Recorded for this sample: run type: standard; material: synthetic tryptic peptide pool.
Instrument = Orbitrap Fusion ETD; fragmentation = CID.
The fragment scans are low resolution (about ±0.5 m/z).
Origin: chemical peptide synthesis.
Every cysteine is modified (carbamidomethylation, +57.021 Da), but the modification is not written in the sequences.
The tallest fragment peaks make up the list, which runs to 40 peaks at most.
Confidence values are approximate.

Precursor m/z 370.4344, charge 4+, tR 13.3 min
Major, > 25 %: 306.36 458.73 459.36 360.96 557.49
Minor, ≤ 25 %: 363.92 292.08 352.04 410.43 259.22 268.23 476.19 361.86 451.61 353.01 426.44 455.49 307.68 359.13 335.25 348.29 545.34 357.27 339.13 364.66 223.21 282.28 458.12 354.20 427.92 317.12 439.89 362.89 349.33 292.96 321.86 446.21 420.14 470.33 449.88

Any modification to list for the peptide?
No, none to report.

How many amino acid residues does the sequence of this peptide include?
The peptide is 14 residues long.

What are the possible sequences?
PSYAGSPVHHAAER - 99%

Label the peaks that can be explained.
mz,ion
306.36,y8^3+
321.86,b7-H2O^2+
360.96,y6^2+
410.43,y7^2+
446.21,y4
449.88,y8-H2O^2+
458.73,y8^2+
476.19,b5

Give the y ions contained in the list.
y4, y6, y7 and y8.

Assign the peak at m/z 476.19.
That peak, m/z 476.19, is b5: the first 5 residues (PSYAG), charge 1+.